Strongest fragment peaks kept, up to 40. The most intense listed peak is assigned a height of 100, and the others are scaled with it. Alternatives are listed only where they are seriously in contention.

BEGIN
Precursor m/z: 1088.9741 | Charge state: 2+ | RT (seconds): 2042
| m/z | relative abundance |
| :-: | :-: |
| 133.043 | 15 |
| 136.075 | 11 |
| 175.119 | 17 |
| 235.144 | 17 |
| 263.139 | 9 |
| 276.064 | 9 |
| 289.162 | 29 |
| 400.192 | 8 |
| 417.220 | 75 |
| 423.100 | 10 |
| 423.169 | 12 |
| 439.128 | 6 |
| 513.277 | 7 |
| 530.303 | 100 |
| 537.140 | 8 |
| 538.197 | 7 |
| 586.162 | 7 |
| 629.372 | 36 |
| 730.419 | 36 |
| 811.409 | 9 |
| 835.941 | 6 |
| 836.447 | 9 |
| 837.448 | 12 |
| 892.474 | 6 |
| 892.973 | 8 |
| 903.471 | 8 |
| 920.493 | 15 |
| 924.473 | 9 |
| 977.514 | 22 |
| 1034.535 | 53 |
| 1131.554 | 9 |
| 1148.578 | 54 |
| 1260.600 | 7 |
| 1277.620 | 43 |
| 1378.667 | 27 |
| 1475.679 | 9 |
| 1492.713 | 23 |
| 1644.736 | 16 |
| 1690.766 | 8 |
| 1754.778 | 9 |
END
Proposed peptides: {"VYC[Carbamidomethyl]DM[Oxidation]NTENGGW[Trp->Kynurenin]TVIQNR": "90%"}
Mods: carbamidomethylation on C3, oxidation on M5 and oxidation to kynurenine on W12
Calculated mass: 2175.9314 Da
Error: +1.1 ppm
Explained intensity: 90%
Protein match: Fibrinogen beta chain (FGB, P02675)
Taxon: Homo sapiens
Stretches of unproven order: V1-Y2
Fragment assignments: imm(C(cam)) 133.04 | imm(Y) 136.08 | y1 175.12 | a2 235.14 | b2 263.14 | C[Carbamidomethyl]D internal 276.06 | y2 289.16 | y3-NH3 400.19 | y3 417.22 | C[Carbamidomethyl]DM[Oxidation] internal 423.10 | b3 423.17 | YC[Carbamidomethyl]D internal 439.13 | y4-NH3 513.28 | y4 530.30 | C[Carbamidomethyl]DM[Oxidation]N internal 537.14 | b4 538.20 | YC[Carbamidomethyl]DM[Oxidation] internal 586.16 | y5 629.37 | y6 730.42 | y7-NH3 903.47 | y7 920.49 | y8 977.51 | y9 1034.54 | y10-NH3 1131.55 | y10 1148.58 | y11-NH3 1260.60 | y11 1277.62 | y12 1378.67 | y13-NH3 1475.68 | y13 1492.71 | y15-CH4SO 1690.77 | y15 1754.78

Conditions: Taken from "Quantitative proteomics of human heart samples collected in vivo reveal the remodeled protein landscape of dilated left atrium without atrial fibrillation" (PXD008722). The biological source of the sample is Homo sapiens. Enzyme used for proteolysis: trypsin. The peptide ions were fragmented by HCD; the mass spectrometer was Q Exactive.